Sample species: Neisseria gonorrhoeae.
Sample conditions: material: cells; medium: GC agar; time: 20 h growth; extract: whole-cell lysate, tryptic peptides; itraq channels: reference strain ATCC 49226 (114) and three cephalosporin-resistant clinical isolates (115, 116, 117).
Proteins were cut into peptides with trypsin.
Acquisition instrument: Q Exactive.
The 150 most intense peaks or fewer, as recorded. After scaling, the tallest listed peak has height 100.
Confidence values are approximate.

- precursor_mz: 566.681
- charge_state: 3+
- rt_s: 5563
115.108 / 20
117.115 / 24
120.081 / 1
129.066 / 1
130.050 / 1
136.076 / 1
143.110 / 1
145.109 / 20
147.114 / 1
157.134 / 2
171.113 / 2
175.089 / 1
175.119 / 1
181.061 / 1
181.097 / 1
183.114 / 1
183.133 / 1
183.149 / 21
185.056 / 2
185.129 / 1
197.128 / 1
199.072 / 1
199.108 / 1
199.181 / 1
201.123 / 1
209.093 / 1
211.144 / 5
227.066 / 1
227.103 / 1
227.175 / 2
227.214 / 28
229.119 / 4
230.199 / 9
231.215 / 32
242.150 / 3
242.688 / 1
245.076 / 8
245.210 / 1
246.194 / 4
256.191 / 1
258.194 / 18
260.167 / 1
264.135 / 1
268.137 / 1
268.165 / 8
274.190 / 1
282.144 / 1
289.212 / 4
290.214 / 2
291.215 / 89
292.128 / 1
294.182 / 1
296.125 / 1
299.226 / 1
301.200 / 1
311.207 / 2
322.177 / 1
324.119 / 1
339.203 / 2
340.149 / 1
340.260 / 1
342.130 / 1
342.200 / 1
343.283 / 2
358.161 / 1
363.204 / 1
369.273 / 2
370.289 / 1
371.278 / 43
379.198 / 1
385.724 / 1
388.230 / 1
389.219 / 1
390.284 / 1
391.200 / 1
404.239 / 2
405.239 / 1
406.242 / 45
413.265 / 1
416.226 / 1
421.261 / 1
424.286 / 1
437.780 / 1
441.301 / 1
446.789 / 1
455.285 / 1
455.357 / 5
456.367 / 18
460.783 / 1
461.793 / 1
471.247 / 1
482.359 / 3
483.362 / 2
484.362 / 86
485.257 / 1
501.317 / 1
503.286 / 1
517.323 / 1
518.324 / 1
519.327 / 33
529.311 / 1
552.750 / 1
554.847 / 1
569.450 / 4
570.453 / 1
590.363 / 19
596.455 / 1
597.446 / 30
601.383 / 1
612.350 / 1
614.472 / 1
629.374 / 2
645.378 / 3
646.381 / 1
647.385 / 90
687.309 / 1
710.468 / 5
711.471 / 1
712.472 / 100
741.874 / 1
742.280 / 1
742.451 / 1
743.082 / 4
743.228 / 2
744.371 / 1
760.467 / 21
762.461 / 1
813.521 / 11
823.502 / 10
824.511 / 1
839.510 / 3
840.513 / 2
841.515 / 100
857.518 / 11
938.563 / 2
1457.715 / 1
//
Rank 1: [iTRAQ4plex]-ILLLDEPLGALDK[iTRAQ4plex]
Certainty: 0.99
Alternatives: none
PTMs: an iTRAQ 4-plex tag on the N-terminus and an iTRAQ 4-plex tag on K13; Elemental formula: C73[13C]6H136N16[15N]2O22; Theoretical neutral mass: 1697.0219 Da; Share of listed intensity explained: 87%; Observed mass: 1697.021 Da; Order not shown by the fragments: none
Matched peaks:
y1 +K[iTRAQ4plex] 291.215
y2 +D 406.242
y3 +L 519.327
y3²⁺ 260.167
y4 +A 590.363
y5 +G 647.385
y6 +L 760.467
y7 +P 857.518
b1 +[iTRAQ4plex]-I 258.194
b2 +L 371.278
b3 +L 484.362
b4 +L 597.446
b5 +D 712.472
b6 +E 841.515
b7 +P 938.563
y1-NH3 274.190
y2-H2O 388.230
y2-NH3 389.219
y3-H2O 501.317
y5-H2O 629.374
y7-H2O 839.510
b6-H2O 823.502
a1 230.199
a2 343.283
a3 456.367
a4 569.450
a6 813.521
int GA 129.066
int AL-CO 157.134
int LG 171.113
int PL-CO 183.149
int AL 185.129
int EP-CO 199.108
int LL-CO 199.181
int LD-CO 201.123
int EP-H2O 209.093
int PL 211.144
int DE-H2O 227.066
int EP 227.103
int LL 227.175
int LD 229.119
int LGA 242.150
int DE 245.076
int PLG 268.165
int DEP-H2O 324.119
int PLGA 339.203
int LDE-H2O 340.149
int LLL 340.260
int DEP 342.130
int LLD 342.200
int LDE 358.161
int LLLD 455.285
int LLDE 471.247
cleaved tag 145.109
reporter 115.108
reporter 117.115
a4 M+1 570.453
b6-H2O M+1 824.511
y7-H2O M+1 840.513